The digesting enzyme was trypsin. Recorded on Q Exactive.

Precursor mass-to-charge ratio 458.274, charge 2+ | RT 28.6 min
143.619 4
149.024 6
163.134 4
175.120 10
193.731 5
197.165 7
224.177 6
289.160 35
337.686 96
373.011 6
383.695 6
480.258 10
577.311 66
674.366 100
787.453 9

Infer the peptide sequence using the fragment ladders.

The precursor sits at m/z 458.274 with charge 2+, so the neutral mass is 914.533 Da.

y series from the C-terminal end, starting value H2O + H+ (19.018):
y1 175.120: +156.102 = R
y? 480.258: +305.138 = an unresolved gap
y? 577.311: +97.053 = P
y? 674.366: +97.055 = P
y? 787.453: +113.087 = L/I
Step from the last y ion to MH+: 128.09 = K

Result: KLPP[305.138]R, incomplete where a mass is shown. L stands for leucine or isoleucine, which have the same mass.

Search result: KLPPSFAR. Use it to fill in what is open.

Gap 305.138 -> SFA (305.138)
The peptide's calculated mass is 914.534 Da.

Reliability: confident
What each peak is:
ion	m/z
y1	175.120
b2-H2O	224.177
y5++	289.160
y6++	337.686
y4	480.258
y5	577.311
y6	674.366
y7	787.453